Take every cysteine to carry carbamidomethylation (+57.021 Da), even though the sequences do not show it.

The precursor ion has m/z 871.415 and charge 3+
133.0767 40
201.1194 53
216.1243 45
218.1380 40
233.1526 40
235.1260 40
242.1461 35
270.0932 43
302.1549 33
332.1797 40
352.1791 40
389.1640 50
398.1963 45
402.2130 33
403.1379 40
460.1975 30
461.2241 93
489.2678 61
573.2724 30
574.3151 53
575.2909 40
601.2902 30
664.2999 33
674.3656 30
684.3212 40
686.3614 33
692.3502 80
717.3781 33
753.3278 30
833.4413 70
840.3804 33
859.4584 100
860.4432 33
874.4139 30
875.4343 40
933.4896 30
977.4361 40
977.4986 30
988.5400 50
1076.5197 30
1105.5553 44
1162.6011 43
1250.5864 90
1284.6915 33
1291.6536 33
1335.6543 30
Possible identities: unknown
Measured neutral mass: 2611.223 Da

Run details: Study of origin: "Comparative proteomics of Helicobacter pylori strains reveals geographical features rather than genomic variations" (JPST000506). Sample conditions: organism: Helicobacter pylori. Digestion of the proteins employed trypsin.